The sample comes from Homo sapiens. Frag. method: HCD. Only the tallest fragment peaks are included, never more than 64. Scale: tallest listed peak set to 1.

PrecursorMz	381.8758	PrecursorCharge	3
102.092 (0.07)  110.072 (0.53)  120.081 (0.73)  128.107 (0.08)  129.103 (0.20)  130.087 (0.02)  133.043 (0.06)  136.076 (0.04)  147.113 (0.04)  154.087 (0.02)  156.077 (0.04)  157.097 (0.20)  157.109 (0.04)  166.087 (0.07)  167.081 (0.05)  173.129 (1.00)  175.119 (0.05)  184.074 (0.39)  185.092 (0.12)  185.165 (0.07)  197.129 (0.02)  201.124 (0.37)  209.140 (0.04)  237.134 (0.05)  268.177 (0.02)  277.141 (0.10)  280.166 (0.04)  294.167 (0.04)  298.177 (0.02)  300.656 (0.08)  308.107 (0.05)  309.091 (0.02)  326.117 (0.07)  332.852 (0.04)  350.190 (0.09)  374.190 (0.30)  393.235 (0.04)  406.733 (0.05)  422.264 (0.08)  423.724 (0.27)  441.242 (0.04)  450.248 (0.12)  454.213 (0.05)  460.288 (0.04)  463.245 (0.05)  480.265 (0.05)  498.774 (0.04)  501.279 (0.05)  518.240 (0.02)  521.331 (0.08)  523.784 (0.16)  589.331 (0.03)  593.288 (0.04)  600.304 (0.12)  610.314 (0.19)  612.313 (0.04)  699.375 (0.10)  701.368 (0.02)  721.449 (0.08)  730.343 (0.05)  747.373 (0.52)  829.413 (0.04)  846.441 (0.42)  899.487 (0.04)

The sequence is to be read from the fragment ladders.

The precursor ion at m/z 381.8758 carries charge 3+, so its neutral mass is 1142.606 Da.

Reading the y ions from the C-terminus, with water plus a proton (19.018) as the start:
y1 166.087: +147.069 = F
y2 326.117: +160.030 = C(+57.02)
y3 454.213: +128.096 = K
y4 610.314: +156.101 = R
y5 747.373: +137.059 = H
y6 846.441: +99.068 = V
Spacing between the final y ion and MH+: 297.17 = a gap, not read here

b series, read from the N-terminus, beginning at a proton (1.007):
b2 185.092: +184.085 = a mass that would fit P + S
b3 298.177: +113.085 = L/I

These steps get as far as [184.085 Da]LVHRKC(cam)F, leaving the gaps open. L = Leu or Ile.

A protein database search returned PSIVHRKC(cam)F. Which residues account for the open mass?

The gap of 184.085 is PS, calculated 184.085.
Its calculated mass is 1142.602 Da, and the precursor gives 1142.606.

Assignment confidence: very high, 99%
Explained peaks: 173.129 = internal SI-CO; 120.081 = F immonium; 110.072 = H immonium; 747.373 = y5; 846.441 = y6; 201.124 = internal SI; 374.190 = y5(2+); 423.724 = y6(2+); 157.097 = a2; 610.314 = y4; 523.784 = y8(2+); 185.092 = b2; 521.331 = internal VHRK; 422.264 = internal HRK; 326.117 = y2; 166.087 = y1; 133.043 = C(cam) immonium; 308.107 = y2-H2O; 167.081 = b2-H2O; 237.134 = internal VH; 480.265 = y7(2+); 454.213 = y3; 730.343 = y5-NH3; 294.167 = internal HR; 209.140 = internal VH-CO; 829.413 = y6-NH3; 593.288 = y4-NH3; 393.235 = internal VHR; 280.166 = b3-H2O; 298.177 = b3